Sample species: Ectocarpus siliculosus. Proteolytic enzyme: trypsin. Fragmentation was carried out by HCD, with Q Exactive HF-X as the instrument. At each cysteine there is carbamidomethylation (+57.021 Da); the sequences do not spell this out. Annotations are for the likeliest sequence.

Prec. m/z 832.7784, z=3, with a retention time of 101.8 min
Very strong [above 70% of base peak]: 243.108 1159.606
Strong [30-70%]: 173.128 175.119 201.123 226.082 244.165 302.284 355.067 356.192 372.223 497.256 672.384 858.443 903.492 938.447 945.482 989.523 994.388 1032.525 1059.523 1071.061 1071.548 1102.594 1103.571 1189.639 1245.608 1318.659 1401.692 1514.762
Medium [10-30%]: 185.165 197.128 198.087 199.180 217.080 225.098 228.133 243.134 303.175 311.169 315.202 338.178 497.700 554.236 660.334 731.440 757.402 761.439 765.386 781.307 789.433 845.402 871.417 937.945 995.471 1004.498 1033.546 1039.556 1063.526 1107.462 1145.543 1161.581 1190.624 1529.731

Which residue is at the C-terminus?
Arginine [R].

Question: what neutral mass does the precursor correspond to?
2495.313 Da, calculated as (m/z − 1.00728) × 3.

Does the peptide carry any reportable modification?
Yes, namely oxidation on M7.

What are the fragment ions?
- 175.12: y1
- 225.10: b2-H2O
- 226.08: b2-NH3
- 243.11: b2
- 303.18: y3
- 338.18: b3-H2O
- 356.19: b3
- 497.26: y5
- 757.40: y7
- 858.44: y8
- 945.48: y9
- 1059.52: y10
- 1071.06: y20^2
- 1161.58: b22^2
- 1245.61: y11
- 1401.69: y13
- 1514.76: y14

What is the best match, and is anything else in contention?
QNIPVLM[+15.9949]GLLGVWNSTFLGHGAR 0.99

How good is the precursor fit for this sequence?
Expected m/z 832.7775; deviation +1.1 ppm.

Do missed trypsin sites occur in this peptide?
Count: 0.

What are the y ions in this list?
y1, y3, y5, y7, y8, y9, y10, y11, y13, y14 and y20.

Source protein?
Glucose-6-phosphate isomerase (Esi_0060_0128, D8LQV8), residues 316 to 338.